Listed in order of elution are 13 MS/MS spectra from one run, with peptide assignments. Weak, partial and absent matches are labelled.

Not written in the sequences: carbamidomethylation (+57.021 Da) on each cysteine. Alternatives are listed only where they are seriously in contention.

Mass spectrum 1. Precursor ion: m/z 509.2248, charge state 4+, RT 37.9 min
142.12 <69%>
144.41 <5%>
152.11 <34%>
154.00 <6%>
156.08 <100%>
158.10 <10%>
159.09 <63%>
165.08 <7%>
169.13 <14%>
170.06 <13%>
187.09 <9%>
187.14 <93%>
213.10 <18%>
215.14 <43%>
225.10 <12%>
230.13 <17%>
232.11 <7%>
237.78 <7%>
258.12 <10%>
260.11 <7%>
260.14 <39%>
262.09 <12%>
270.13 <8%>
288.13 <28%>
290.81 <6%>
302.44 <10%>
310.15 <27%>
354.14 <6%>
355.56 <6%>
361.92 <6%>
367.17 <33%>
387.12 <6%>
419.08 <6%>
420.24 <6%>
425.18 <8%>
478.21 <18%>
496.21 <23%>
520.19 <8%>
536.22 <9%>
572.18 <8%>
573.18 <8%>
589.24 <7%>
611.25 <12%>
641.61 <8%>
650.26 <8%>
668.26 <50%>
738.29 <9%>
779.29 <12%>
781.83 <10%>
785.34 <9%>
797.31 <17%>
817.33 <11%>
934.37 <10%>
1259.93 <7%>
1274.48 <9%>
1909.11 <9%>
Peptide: LTWASHEKM(+15.99)HEGDEGPGH
Confidence in the match: 0.80
Lower-ranked matches: LTWASH(+15.99)EKMHEGDEGPGH (prob. 0.15)
The fragments leave the site open.
Observed mass: 2032.870 Da
Annotation for the leading candidate: y1 at 156.08 | y2 at 213.10 | y3 at 310.15 | y4 at 367.17 | y5 at 496.21 | y7 at 668.26 | y8 at 797.31 | y9 at 934.37 | y13^2 at 738.29 | y14^2 at 781.83 | y15^2 at 817.33 | b2 at 215.14 | y5-18 at 478.21 | y7-18 at 650.26 | y8-18 at 779.29 | y15-64^2 at 785.34 | a2 at 187.14 | int. SH at 225.10 | int. WA-28 at 230.13 | int. WA at 258.12 | int. TW-28 at 260.14 | int. TW at 288.13 | int. SHE at 354.14 | int. ASHE at 425.18 | imm. W at 159.09

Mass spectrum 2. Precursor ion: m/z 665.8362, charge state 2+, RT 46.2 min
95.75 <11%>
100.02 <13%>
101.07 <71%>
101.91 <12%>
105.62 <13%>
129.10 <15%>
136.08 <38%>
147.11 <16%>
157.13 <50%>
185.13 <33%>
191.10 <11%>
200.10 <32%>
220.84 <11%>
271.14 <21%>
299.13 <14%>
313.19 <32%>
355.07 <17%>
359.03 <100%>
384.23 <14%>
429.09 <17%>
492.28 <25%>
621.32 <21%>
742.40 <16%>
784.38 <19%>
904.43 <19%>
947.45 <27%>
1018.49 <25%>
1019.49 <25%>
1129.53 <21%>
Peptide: LAQAYYESTR(+0.98)K
Confidence in the match: 0.90
Mods: citrullination on R10; Share of listed intensity explained: 66%; Observed mass: 1329.658 Da
Annotation: y1 at 147.11 | y4 at 492.28 | y5 at 621.32 | y6 at 784.38 | y7 at 947.45 | y8 at 1018.49 | b2 at 185.13 | b3 at 313.19 | b4 at 384.23 | y1-18 at 129.10 | y9-17 at 1129.53 | a2 at 157.13 | int. AQ at 200.10 | int. AQA at 271.14 | imm. Q at 101.07 | imm. Y at 136.08 | y8 13C at 1019.49

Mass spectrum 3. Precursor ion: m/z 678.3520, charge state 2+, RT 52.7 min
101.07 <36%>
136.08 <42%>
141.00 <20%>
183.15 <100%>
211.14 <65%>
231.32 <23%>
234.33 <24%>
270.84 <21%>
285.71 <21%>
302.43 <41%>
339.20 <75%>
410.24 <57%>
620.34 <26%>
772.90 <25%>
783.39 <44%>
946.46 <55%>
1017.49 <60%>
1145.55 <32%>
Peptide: (+26.02)-LAQAYYESTRK
Confidence in the match: 0.90
Mods: an acetaldehyde adduct on the N-terminus; Share of listed intensity explained: 77%; Observed mass: 1354.689 Da
Annotation: y5 at 620.34 | y6 at 783.39 | y7 at 946.46 | y8 at 1017.49 | y9 at 1145.55 | b2 at 211.14 | b3 at 339.20 | b4 at 410.24 | a2 at 183.15 | imm. Q at 101.07 | imm. Y at 136.08

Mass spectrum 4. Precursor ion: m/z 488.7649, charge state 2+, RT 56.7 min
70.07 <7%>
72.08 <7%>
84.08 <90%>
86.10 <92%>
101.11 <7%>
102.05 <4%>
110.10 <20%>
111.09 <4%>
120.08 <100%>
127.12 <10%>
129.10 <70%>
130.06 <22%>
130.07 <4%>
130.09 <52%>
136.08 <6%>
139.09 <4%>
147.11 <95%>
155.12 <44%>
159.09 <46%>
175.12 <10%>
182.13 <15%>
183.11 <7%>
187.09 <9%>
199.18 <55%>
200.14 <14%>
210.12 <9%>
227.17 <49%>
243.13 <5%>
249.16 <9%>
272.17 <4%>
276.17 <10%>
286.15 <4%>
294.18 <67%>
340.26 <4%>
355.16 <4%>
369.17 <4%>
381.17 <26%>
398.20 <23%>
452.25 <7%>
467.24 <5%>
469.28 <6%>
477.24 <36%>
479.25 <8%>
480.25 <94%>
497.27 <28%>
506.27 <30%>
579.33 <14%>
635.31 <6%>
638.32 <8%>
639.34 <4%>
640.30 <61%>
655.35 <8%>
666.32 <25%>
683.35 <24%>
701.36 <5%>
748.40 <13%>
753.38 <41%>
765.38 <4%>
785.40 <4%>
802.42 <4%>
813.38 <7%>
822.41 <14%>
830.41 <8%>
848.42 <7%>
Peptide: (+26.02)-KGADVWFK
Confidence in the match: 0.90
Mods: an acetaldehyde adduct on the N-terminus; Share of listed intensity explained: 59%; Observed mass: 975.515 Da
Annotation: y1 at 147.11 | y2 at 294.18 | y4 at 579.33 | y7 at 822.41 | b1 at 155.12 | b4 at 398.20 | b5 at 497.27 | b6 at 683.35 | b7 at 830.41 | y1-18 at 129.10 | y1-17 at 130.09 | y2-18 at 276.17 | b4-17 at 381.17 | b5-18 at 479.25 | b6-17 at 666.32 | a1 at 127.12 | a5 at 469.28 | a6 at 655.35 | a7 at 802.42 | precursor-17^2 at 480.25 | int. VW at 286.15 | imm. V at 72.08 | imm. K-17 at 84.08 | imm. K at 101.11 | imm. F at 120.08 | imm. W at 159.09

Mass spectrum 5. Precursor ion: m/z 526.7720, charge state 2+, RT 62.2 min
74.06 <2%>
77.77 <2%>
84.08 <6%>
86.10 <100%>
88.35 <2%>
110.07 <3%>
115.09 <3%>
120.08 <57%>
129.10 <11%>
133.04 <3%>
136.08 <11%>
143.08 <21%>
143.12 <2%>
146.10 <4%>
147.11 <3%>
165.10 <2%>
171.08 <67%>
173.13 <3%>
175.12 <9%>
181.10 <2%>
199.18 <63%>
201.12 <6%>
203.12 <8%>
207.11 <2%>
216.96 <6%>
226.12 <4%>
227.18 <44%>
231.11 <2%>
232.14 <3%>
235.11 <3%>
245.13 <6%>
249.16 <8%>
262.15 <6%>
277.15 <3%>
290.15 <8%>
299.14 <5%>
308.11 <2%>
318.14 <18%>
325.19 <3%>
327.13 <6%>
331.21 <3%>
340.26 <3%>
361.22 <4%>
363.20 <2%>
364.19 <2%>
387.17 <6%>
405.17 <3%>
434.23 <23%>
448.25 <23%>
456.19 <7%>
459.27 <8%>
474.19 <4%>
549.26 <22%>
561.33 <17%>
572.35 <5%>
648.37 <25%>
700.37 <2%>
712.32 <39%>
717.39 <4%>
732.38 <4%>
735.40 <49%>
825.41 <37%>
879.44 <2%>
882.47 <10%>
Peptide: (+26.02)-SGFSSISVSR
Confidence in the match: 0.80
Observed mass: 1051.529 Da
Annotation: y1 at 175.12 | y2 at 262.15 | y3 at 361.22 | y4 at 448.25 | y5 at 561.33 | y6 at 648.37 | y7 at 735.40 | y8 at 882.47 | b2 at 171.08 | b3 at 318.14 | b4 at 405.17 | y2-17 at 245.13 | y7-18 at 717.39 | b4-18 at 387.17 | b5-18 at 474.19 | a2 at 143.08 | a3 at 290.15 | int. SI-28 at 173.13 | int. SI at 201.12 | int. FS-28 at 207.11 | int. FS at 235.11 | imm. L/I at 86.10 | imm. F at 120.08

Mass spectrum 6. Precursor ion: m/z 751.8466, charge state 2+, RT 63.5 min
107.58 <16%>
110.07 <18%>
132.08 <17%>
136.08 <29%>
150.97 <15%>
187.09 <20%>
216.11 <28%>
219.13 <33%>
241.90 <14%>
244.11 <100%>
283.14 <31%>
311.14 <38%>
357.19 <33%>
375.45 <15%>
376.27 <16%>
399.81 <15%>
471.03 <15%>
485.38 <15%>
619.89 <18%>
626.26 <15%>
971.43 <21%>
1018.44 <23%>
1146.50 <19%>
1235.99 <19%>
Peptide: GWLQSSDHGQTSSL
Confidence in the match: 0.85
Mods: none; Share of listed intensity explained: 44%; Observed mass: 1501.679 Da
Annotation: y2 at 219.13 | y10 at 1018.44 | y11 at 1146.50 | b2 at 244.11 | b3 at 357.19 | a2 at 216.11 | imm. H at 110.07

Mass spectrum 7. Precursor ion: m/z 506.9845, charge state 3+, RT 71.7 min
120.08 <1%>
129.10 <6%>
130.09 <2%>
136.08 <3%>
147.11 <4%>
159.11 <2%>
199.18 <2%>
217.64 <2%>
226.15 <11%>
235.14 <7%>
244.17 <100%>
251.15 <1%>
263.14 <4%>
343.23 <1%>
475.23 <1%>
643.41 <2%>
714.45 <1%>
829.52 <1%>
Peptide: KKLHIFHIEKPK via the M+1 peak
Confidence in the match: 0.75
Observed mass: 1517.932 Da (M+1 peak)
Annotation: y1 at 147.11 | y2 at 244.17 | y4^2 at 251.15 | b2^2 at 129.10 | y1-17 at 130.09 | y2-18 at 226.15 | imm. F at 120.08

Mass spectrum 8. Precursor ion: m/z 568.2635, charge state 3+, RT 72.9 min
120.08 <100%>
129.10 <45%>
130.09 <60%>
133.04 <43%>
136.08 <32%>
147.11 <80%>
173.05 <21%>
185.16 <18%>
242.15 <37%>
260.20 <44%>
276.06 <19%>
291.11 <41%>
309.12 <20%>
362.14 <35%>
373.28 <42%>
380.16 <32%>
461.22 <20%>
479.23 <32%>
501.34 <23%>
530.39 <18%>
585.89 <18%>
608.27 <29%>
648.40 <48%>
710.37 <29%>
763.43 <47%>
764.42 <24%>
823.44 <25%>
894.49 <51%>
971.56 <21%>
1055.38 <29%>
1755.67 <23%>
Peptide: (+42.01)-EHAVEGDCDFQLLK
Confidence in the match: 0.85
Mods: acetylation on the N-terminus; Share of listed intensity explained: 77%; Observed mass: 1701.769 Da
Annotation: y1 at 147.11 | y2 at 260.20 | y3 at 373.28 | y4 at 501.34 | y5 at 648.40 | y6 at 763.43 | b2 at 309.12 | b3 at 380.16 | b4 at 479.23 | b5 at 608.27 | b9 at 1055.38 | y1-18 at 129.10 | y1-17 at 130.09 | b2-18 at 291.11 | b3-18 at 362.14 | b4-18 at 461.22 | int. GD at 173.05 | int. QL at 242.15 | int. DC at 276.06 | imm. F at 120.08 | imm. C(cam) at 133.04

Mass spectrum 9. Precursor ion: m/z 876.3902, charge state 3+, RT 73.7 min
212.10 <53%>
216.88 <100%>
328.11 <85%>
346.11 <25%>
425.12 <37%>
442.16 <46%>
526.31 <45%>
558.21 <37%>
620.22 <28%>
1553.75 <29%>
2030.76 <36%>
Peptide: NPDDPDMVDVFM(+15.99)DHLDIDHNKK via the M+1 peak
Confidence in the match: 0.30
Lower-ranked matches: NPDDPDM(+15.99)VDVFMDHLDIDHNKK via the M+1 peak (prob. 0.25)
The fragments leave the site open.
Observed mass: 2626.149 Da (M+1 peak)
Annotation for the leading candidate: y4 at 526.31 | b2 at 212.10 | b4 at 442.16 | b4-17 at 425.12 | int. PDD at 328.11

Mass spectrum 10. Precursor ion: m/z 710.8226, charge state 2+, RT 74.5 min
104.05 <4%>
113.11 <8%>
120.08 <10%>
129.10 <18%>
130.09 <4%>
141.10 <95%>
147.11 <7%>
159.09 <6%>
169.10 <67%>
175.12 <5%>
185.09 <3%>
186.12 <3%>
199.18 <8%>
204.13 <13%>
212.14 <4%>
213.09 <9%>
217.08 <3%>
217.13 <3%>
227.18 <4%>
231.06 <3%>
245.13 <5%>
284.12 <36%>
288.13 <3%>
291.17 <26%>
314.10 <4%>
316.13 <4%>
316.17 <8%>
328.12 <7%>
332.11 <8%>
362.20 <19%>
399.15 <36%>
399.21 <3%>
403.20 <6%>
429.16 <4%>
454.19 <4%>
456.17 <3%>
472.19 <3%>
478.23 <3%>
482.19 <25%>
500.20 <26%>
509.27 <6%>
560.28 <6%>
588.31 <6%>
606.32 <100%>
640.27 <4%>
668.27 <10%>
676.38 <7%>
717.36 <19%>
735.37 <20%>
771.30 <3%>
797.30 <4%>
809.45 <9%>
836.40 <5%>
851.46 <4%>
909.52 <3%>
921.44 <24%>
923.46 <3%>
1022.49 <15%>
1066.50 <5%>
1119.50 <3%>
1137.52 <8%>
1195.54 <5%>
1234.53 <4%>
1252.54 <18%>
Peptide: (+26.02)-AADDTWEPFASGK
Confidence in the match: 0.90
Mods: an acetaldehyde adduct on the N-terminus; Share of listed intensity explained: 84%; Observed mass: 1419.631 Da
Annotation: y1 at 147.11 | y2 at 204.13 | y3 at 291.17 | y4 at 362.20 | y5 at 509.27 | y6 at 606.32 | y7 at 735.37 | y8 at 921.44 | y9 at 1022.49 | y10 at 1137.52 | y11 at 1252.54 | b2 at 169.10 | b3 at 284.12 | b4 at 399.15 | b5 at 500.20 | y1-18 at 129.10 | y1-17 at 130.09 | y2-18 at 186.12 | y6-18 at 588.31 | y7-18 at 717.36 | y10-18 at 1119.50 | y11-18 at 1234.53 | b5-18 at 482.19 | b6-18 at 668.27 | b7-18 at 797.30 | a2 at 141.10 | int. DT at 217.08 | int. PF-28 at 217.13 | int. DD at 231.06 | int. PF at 245.13 | int. TW at 288.13 | int. DDT-18 at 314.10 | int. WE at 316.13 | int. PFA at 316.17 | int. DDT at 332.11 | int. PFAS at 403.20 | imm. F at 120.08 | imm. W at 159.09

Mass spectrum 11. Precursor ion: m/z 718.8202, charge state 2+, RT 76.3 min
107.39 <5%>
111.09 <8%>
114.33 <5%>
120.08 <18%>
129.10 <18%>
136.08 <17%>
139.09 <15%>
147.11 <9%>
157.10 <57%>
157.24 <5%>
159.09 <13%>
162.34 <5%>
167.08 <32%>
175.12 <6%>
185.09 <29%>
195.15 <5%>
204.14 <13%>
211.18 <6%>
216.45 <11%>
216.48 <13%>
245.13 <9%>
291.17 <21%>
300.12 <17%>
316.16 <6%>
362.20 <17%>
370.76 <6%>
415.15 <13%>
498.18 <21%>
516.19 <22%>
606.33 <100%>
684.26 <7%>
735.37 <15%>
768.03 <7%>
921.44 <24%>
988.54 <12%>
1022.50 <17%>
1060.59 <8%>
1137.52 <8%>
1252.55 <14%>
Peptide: (+42.01)-AADDTWEPFASGK
Confidence in the match: 0.90
Mods: acetylation on the N-terminus; Share of listed intensity explained: 79%; Observed mass: 1435.626 Da
Annotation: y1 at 147.11 | y2 at 204.14 | y3 at 291.17 | y4 at 362.20 | y6 at 606.33 | y7 at 735.37 | y8 at 921.44 | y9 at 1022.50 | y10 at 1137.52 | y11 at 1252.55 | b2 at 185.09 | b3 at 300.12 | b4 at 415.15 | b5 at 516.19 | y1-18 at 129.10 | b2-18 at 167.08 | b5-18 at 498.18 | b6-18 at 684.26 | a2 at 157.10 | int. PF at 245.13 | int. PFA at 316.16 | imm. F at 120.08 | imm. W at 159.09

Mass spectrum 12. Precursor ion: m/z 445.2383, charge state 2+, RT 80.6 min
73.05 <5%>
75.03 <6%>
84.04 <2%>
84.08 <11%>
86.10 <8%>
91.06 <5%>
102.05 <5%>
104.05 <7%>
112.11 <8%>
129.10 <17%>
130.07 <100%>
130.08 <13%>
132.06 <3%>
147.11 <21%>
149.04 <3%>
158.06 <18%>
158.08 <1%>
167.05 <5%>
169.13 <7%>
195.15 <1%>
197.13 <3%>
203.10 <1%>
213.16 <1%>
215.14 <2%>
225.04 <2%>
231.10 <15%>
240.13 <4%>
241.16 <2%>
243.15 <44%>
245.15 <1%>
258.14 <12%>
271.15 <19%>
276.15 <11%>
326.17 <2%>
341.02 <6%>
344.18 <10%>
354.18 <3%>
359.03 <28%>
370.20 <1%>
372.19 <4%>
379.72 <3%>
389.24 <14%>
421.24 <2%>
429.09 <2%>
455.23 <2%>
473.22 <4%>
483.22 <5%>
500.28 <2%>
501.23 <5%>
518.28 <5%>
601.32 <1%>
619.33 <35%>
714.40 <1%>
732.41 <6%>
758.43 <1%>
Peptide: (+26.02)-MLTELEK
Confidence in the match: 0.90
Mods: an acetaldehyde adduct on the N-terminus; Share of listed intensity explained: 80%; Observed mass: 888.462 Da
Annotation: y1 at 147.11 | y2 at 276.15 | y3 at 389.24 | y4 at 518.28 | y5 at 619.33 | y6 at 732.41 | b1 at 158.06 | b2 at 271.15 | b3 at 372.19 | b4 at 501.23 | y1-18 at 129.10 | y1-17 at 130.08 | y2-18 at 258.14 | y5-18 at 601.32 | y6-18 at 714.40 | b3-18 at 354.18 | b4-18 at 483.22 | a1 at 130.07 | a2 at 243.15 | int. LT-18 at 197.13 | int. TE-28 at 203.10 | int. LT at 215.14 | int. TE at 231.10 | int. LTE-18 at 326.17 | int. LTE at 344.18 | int. TELE at 473.22 | imm. E-18 at 84.04 | imm. K-17 at 84.08 | imm. L/I at 86.10 | imm. E at 102.05 | imm. M at 104.05

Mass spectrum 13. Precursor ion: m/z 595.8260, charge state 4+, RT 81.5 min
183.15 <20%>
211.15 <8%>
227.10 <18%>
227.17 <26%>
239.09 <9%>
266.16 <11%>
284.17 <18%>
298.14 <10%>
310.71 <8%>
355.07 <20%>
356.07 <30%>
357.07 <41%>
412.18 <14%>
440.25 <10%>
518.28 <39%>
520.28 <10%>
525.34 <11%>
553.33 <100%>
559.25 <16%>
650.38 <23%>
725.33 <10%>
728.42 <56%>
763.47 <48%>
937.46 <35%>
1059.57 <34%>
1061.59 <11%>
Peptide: (+26.02)-KGEVLPLPEANFPSFPLPHHK
Confidence in the match: 0.25
Observed mass: 2379.275 Da
Annotation: y2 at 284.17 | y4 at 518.28 | y6 at 728.42 | y9 at 1059.57 | b4 at 440.25 | b5 at 553.33 | b6 at 650.38 | b7 at 763.47 | y2-18 at 266.16 | a5 at 525.34 | int. PE at 227.10 | int. PEA at 298.14 | int. PEAN at 412.18

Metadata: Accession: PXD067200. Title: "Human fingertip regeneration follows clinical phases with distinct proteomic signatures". Species sampled: Homo sapiens. The peptides come from proteins digested with trypsin. Instrument: Q Exactive HF.